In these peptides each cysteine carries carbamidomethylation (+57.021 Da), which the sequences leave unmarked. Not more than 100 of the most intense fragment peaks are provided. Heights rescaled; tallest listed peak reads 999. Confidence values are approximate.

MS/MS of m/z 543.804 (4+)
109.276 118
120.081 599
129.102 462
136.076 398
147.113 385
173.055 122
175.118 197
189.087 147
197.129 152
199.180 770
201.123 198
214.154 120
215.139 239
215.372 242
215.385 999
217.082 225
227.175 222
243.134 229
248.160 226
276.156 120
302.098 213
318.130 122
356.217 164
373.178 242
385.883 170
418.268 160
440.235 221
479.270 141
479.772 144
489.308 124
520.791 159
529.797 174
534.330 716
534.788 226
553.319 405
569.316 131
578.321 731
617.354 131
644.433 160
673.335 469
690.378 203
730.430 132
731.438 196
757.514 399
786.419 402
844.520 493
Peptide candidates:
1) ILLEYISANPTGPLHIGHAR, good
Mods: none | Chemical formula: C99H158N28O27 | Intensity explained: 33% | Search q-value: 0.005 | From protein: Arginine--tRNA ligase (argS, B9L8B8)
Ions assigned: 199.180 a_2, 578.321 y_11 2+, 553.319 y_5, 136.076 immonium Y, 227.175 b_2, 440.235 y_4, 690.378 y_6, 175.118 y_1, 529.797 y_10 2+, 385.883 y_11 3+, 356.217 internal LLE, 520.791 y_10-H2O 2+, 479.772 y_9 2+ 13C, 479.270 y_9 2+, 569.316 y_11-H2O 2+

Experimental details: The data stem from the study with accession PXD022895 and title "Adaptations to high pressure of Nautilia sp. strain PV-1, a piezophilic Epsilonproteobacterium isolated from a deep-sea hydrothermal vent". The sample under study is from Nautilia sp. PV-1. Recorded for this sample: strain: PV-1; material: cells; genome: NZ_CP026530. The digest was prepared with trypsin. The spectra were recorded on Q Exactive HF.